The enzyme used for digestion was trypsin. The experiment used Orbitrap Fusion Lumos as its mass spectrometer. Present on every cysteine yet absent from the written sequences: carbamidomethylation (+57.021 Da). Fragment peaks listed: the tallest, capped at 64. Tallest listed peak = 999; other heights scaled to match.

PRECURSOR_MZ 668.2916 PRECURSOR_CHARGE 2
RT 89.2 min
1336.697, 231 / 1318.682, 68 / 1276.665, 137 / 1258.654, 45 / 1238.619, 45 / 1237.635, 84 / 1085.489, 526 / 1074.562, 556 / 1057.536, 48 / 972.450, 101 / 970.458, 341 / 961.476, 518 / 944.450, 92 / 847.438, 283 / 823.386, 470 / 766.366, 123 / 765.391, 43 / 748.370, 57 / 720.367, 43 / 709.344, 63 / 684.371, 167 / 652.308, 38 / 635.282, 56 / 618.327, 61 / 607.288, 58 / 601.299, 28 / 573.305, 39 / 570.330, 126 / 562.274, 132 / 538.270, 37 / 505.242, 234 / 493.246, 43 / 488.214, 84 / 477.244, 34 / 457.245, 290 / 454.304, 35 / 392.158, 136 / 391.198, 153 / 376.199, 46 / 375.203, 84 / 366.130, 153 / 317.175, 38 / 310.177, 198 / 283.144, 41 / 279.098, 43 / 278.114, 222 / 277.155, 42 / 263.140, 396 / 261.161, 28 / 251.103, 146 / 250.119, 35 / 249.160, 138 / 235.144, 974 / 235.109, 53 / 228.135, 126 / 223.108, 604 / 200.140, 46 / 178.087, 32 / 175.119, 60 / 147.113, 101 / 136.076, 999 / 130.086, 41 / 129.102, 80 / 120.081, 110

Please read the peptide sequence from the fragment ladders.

Neutral precursor mass: 1334.569 Da, from m/z 668.2916 at charge 2+.

y ions in order from the C-terminus, measured from water plus a proton (19.018):
y1 175.119: +156.101 = R
y3 376.199: +201.080 = maybe N + S; order not shown
y4 562.274: +186.075 = W
y5 709.344: +147.070 = F
y6 766.366: +57.022 = G
y7 823.386: +57.020 = G
y8 970.458: +147.072 = F
y9 1085.489: +115.031 = D
Remaining mass between the last y ion and MH+: 250.09 = maybe S + Y; order not shown

b ions in order from the N-terminus, measured from a proton (1.007):
b2 251.103: +250.096 = maybe S + Y; order not shown
b3 366.130: +115.027 = D

Result: {250.096}DFGGFW{201.080}R, incomplete where a mass is shown.

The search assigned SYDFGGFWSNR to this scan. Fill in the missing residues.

- SY: calculated 250.095, observed 250.096
- SN: calculated 201.075, observed 201.080
Its calculated mass is 1334.568 Da, and the precursor gives 1334.569.

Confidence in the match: confident, 99%
Fragment ions:
m/z 136.076: immonium Y
m/z 223.108: a2+
m/z 1085.489: y9+
m/z 823.386: y7+
m/z 970.458: y8+
m/z 366.130: b3+
m/z 251.103: b2+
m/z 562.274: y4+
m/z 766.366: y6+
m/z 120.081: immonium F
m/z 709.344: y5+
m/z 175.119: y1+
m/z 376.199: y3+
Probably co-isolated: VYLNYNLFYK (2+, m/z 668.85): y1+ 147.113, b2+ 263.140, y2+ 310.177, y3+ 457.245, y4+ 570.330, y5+ 684.371, y6+ 847.438, y7+ 961.476, y8+ 1074.562, y9+ 1237.635